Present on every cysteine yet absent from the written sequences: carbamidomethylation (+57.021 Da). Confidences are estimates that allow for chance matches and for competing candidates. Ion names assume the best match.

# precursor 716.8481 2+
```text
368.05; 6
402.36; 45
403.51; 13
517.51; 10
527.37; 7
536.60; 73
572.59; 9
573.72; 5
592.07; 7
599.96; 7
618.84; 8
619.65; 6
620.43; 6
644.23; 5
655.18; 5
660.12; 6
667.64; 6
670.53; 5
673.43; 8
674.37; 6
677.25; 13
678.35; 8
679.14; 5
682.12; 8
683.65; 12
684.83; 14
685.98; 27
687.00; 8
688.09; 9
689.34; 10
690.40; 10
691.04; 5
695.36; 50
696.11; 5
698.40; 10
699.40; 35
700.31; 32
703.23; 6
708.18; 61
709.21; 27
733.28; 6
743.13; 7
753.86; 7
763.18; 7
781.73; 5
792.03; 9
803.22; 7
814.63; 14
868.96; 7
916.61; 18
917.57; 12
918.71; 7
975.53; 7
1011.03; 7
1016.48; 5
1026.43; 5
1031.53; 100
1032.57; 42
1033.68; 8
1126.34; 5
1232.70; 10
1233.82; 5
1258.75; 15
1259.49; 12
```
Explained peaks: 1031.53 (b9), 536.60 (y9^2), 708.18 (parent-H2O^2), 402.36 (y3), 1032.57 (b9 iso1), 916.61 (b8), 1258.75 (b11), 814.63 (y7), 403.51 (y3 iso1), 917.57 (b8 iso1), 690.40 (b6), 517.51 (y4), 673.43 (b6-NH3)
Candidates:
1. TMETRAPEDLNR (prob. 0.95)
Formula: C57H97N19O22S
Precursor mass error: +2.8 ppm
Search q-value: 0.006
Neutral mass: 1431.682 Da

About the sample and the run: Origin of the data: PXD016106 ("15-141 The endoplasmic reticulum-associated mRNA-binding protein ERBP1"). Source species: Trypanosoma brucei. Recorded for this sample: material: bloodstream-form cells, affinity-purified protein complexes; extract: tandem affinity purification eluate. Peptides were generated by digestion with trypsin. These are CID spectra acquired on LTQ Orbitrap. Fragment masses are of low resolution, good to about 0.5 m/z.